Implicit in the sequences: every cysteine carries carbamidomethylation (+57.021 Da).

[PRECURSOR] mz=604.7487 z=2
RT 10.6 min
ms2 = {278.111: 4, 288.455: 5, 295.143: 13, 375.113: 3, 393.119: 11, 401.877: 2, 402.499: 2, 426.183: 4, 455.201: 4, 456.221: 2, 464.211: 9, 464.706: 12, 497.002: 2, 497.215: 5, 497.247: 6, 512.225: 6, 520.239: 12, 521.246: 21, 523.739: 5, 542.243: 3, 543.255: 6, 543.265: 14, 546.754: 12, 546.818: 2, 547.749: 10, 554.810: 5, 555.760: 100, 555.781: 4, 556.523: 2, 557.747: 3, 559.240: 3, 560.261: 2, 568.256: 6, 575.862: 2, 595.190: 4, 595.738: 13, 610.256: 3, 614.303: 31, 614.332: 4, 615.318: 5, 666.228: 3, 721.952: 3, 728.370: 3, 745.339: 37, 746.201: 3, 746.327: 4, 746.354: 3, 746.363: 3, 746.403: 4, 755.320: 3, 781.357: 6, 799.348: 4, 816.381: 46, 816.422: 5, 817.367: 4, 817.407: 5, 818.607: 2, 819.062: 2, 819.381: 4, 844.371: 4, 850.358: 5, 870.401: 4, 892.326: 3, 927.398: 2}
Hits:
1. S[Phospho]PQAMASHGSR | 0.99
Modifications: phosphorylation on S1 | Calculated monoisotopic mass: 1207.4805 Da | Precursor error: +1.9 ppm | Intensity explained: 61% | Cleavages seen: 5 of 10 | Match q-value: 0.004 | Protein: Protocadherin Fat 4 (FAT4, Q6V0I7) | Location: 4755-4765 | Organism: Homo sapiens
Peaks accounted for: b3-H3PO4 (295.143), b3-H2O (375.113), b3 (393.119), y9-NH3^2 (464.211), b5-H3PO4 (497.215), y10^2 (521.246), y5 (543.265), precursor-H3PO4^2 (555.760), b6-H3PO4 (568.256), b5 (595.190), precursor-H2O^2 (595.738), y6 (614.303), b6 (666.228), y7 (745.339), y8-NH3 (799.348), y8 (816.381), y9-NH3 (927.398)

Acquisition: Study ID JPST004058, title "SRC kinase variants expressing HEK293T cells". The sample was sourced from Homo sapiens. Recorded for this sample: strain: HEK293T; material: cell lysate; extract: TiO2 phosphopeptide enrichment. Digestion was done with trypsin.